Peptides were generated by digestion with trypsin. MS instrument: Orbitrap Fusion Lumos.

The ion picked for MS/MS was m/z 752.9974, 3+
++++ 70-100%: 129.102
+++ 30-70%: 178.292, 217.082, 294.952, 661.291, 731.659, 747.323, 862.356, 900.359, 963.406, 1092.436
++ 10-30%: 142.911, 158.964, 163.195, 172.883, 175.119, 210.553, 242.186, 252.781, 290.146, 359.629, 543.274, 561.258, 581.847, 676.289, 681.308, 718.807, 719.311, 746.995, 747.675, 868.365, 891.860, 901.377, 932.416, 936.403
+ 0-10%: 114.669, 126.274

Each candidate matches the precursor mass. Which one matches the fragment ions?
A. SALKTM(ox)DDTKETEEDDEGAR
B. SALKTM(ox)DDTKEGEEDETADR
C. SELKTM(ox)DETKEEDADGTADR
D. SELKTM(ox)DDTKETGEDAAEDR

Candidate D, SELKTM(ox)DDTKETGEDAAEDR. The matched b and y ions number 1 for A, 2 for B, 6 for C and 12 for D.

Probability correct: 0.99
Peak annotations: 175.119 (y1); 290.146 (y2); 561.258 (y5); 676.289 (y6); 862.356 (y8); 963.406 (y9); 1092.436 (y10); 661.291 (y12^2+); 718.807 (y13^2+); 900.359 (y16^2+); 217.082 (b2); 936.403 (b8); 868.365 (y16-CH4SO^2+); 891.860 (y16-NH3^2+); 731.659 (prec-CH4SO^3+); 746.995 (prec-H2O^3+); 747.323 (prec-NH3^3+); 242.186 (internal LK); 719.311 (y13^2+ isotope)